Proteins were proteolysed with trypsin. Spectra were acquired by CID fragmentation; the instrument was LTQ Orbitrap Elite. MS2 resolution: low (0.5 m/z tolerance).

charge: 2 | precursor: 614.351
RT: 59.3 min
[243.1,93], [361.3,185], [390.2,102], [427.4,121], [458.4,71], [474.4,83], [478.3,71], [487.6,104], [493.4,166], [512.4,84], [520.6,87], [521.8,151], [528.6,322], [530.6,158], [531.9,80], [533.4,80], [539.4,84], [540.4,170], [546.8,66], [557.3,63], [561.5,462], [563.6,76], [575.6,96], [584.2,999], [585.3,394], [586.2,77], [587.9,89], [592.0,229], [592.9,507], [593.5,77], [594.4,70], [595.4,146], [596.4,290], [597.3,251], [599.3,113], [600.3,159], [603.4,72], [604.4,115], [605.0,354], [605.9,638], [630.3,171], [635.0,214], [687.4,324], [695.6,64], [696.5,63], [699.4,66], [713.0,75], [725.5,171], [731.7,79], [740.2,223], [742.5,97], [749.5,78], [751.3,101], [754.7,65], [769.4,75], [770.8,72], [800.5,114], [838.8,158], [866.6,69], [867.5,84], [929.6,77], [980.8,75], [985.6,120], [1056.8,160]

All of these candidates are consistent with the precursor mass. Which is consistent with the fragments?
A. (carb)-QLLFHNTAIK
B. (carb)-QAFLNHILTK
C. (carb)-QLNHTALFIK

Answer: B
Series b and y, matched ions: 3 for A, 13 for B and 3 for C.

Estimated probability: 90%
Peak assignments:
- 243.1: b2
- 361.3: y3
- 390.2: b3
- 474.4: y4
- 493.4: y8(2+)
- 528.6: y9(2+)
- 593.5: y5-H2O
- 599.3: b5-H2O
- 600.3: b5-NH3
- 605.0: precursor-H2O(2+)
- 725.5: y6
- 754.7: b6
- 838.8: y7
- 867.5: b7
- 980.8: b8
- 985.6: y8
- 1056.8: y9